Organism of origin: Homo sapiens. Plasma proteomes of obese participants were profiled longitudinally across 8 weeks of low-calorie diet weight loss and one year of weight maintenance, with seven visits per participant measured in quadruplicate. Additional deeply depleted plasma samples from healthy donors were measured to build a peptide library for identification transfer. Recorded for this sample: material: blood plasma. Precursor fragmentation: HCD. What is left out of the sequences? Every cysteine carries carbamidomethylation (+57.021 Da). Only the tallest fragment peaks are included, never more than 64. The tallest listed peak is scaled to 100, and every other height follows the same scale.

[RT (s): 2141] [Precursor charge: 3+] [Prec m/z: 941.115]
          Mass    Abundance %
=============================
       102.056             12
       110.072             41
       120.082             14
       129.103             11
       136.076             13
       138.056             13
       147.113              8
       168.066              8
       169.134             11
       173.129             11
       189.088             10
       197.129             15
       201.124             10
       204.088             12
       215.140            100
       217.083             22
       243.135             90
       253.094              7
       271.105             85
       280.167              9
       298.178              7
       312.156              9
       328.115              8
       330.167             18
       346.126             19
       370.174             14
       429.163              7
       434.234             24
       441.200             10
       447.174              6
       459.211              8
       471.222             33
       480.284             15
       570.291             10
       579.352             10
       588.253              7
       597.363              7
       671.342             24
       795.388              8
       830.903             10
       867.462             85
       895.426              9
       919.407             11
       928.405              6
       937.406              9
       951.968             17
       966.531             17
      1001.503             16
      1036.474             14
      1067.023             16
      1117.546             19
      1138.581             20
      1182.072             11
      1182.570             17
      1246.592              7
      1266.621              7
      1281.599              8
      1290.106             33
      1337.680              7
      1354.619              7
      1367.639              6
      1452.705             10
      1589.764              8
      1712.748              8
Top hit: LESEETMVLEAHDAQGDVPVTVTVHD (0.99)
Chemical formula: C119H189N31O46S | Protein: Complement C3 (C3, P01024) | Protein positions: 36-61 | Taxon: Homo sapiens | Measured neutral mass: 2820.323 Da
Annotation: 271.11: y2, 370.17: y3, 471.22: y4, 570.29: y5, 671.34: y6, 867.46: y8, 434.23: y8(2+), 966.53: y9, 1138.58: y11, 1337.68: y13, 1452.71: y14, 1589.76: y15, 795.39: y15(2+), 830.90: y16(2+), 895.43: y17(2+), 951.97: y18(2+), 1001.50: y19(2+), 1067.02: y20(2+), 1117.55: y21(2+), 1182.07: y22(2+), 1246.59: y23(2+), 1290.11: y24(2+), 1354.62: y25(2+), 243.14: b2, 330.17: b3, 459.21: b4, 588.25: b5, 919.41: b8, 928.41: b17(2+), 253.09: y2-18, 1281.60: y24-17(2+), 312.16: b3-18, 441.20: b4-18, 215.14: a2, 169.13: internal VP-28, 173.13: internal VT-28, 189.09: internal ES-28, 197.13: internal VP, 201.12: internal VT, 217.08: internal ES, 280.17: internal PVT-18, 298.18: internal PVT, 328.12: internal ESE-18, 346.13: internal ESE, 447.17: internal SEET, 597.36: internal PVTVTV, 102.06: imm. E, 110.07: imm. H, 1182.57: y22(2+) isotope